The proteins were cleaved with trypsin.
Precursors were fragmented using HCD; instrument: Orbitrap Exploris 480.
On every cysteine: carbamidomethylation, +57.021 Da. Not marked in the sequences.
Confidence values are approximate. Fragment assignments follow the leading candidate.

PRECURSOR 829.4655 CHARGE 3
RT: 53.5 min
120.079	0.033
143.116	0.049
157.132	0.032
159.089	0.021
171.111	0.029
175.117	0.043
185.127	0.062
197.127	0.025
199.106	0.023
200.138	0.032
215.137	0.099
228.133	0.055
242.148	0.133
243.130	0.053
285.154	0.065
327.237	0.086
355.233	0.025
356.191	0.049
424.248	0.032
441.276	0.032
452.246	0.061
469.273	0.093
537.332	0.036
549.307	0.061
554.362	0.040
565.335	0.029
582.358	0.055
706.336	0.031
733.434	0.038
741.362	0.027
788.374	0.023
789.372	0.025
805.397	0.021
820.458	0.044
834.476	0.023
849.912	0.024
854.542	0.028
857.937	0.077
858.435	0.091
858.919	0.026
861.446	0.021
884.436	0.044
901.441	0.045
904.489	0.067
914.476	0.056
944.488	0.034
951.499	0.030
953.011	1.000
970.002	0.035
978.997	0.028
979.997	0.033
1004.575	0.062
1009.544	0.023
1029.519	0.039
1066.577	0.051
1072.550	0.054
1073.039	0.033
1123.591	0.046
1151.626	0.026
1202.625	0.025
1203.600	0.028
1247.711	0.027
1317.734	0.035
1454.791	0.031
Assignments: 175.117 [y1] | 549.307 [y5] | 733.434 [y7] | 834.476 [y8] | 1004.575 [y10] | 1317.734 [y13] | 1454.791 [y14] | 904.489 [y17 2+] | 953.011 [y18 2+] | 1009.544 [y19 2+] | 1066.577 [y20 2+] | 1151.626 [y22 2+] | 185.127 [b2] | 242.148 [b3] | 355.233 [b4] | 469.273 [b5] | 582.358 [b6] | 944.488 [y18-NH3 2+] | 452.246 [b5-NH3] | 565.335 [b6-NH3] | 157.132 [a2] | 327.237 [a4] | 441.276 [a5] | 554.362 [a6] | 143.116 [internal GI-CO] | 171.111 [internal GI] | 197.127 [internal LT-H2O] | 200.138 [internal IN-CO] | 215.137 [internal LT] | 228.133 [internal IN] | 243.130 [internal EI] | 285.154 [internal GIN] | 356.191 [internal AGIN] | 120.079 [Imm-F]
Top candidate: IAGINIPPQQHAEIGLTAIFGIGR
Confidence: secure
Could also be: nothing close
Modified residues: none; Formula: C113H184N32O31; Monoisotopic mass: 2485.3805 Da; Error: -2.4 ppm; Share of listed intensity explained: 71%; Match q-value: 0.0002; Measured neutral mass: 2485.375 Da; Stretches of unproven order: I1-A2, P8-Q10, A12-I14, G15-L16, A18-I19, F20-G23